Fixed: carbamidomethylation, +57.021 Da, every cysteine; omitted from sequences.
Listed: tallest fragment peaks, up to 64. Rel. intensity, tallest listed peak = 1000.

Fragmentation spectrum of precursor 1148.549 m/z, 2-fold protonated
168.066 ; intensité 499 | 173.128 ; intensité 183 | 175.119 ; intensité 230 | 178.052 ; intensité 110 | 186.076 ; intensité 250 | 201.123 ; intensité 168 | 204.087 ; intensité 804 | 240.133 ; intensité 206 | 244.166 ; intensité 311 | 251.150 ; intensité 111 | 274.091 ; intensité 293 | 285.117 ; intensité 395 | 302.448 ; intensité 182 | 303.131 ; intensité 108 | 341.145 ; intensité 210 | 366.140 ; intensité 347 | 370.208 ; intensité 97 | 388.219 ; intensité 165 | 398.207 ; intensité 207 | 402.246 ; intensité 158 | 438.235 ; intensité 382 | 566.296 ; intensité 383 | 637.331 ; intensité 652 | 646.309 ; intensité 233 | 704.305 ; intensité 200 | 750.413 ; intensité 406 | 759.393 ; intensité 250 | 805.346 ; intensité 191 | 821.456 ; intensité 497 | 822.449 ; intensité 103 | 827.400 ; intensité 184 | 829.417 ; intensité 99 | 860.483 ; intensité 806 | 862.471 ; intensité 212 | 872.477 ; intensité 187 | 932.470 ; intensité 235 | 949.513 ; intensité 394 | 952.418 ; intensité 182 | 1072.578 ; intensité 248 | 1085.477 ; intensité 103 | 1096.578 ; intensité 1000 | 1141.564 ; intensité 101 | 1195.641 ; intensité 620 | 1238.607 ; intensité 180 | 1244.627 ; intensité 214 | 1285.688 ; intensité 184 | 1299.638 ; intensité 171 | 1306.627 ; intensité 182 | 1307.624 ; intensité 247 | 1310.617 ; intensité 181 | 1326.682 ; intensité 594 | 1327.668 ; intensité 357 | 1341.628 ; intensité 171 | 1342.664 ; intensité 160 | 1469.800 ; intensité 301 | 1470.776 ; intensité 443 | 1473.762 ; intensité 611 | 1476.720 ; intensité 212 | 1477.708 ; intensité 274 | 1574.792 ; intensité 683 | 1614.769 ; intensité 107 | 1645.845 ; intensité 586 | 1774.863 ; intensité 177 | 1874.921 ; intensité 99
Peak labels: [(438.235, "y3 +YQK"), (566.296, "y4 +Q"), (637.331, "y5 +A"), (750.413, "y6 +L"), (821.456, "y7 +A"), (949.513, "y8 +Q"), (1096.578, "y9 +F"), (1195.641, "y10 +V"), (1326.682, "y11 +M"), (1473.762, "y12 +F"), (1574.792, "y13 +T"), (1645.845, "y14 +A"), (1874.921, "y16 +TQ"), (932.470, "y8-NH3"), (704.305, "b8-H2O"), (805.346, "b9-H2O"), (952.418, "b10-H2O")]
Proposed peptide: GGYGSTQATFMVFQALAQYQK
Probability: 90%
Close rivals: none
PTMs: none | Monoisotopic mass: 2295.0994 Da | Bonds covered: 13 of 20 | Precursor neutral mass: 2295.083 Da | Termini: one end was not made by the enzyme | Order taken from the database: G1-S5, T6-Q7, Y19-K21

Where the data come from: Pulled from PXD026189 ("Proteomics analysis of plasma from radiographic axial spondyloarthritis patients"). Origin (species): Homo sapiens. The digestion used trypsin. The mass spectrometer was Q Exactive HF.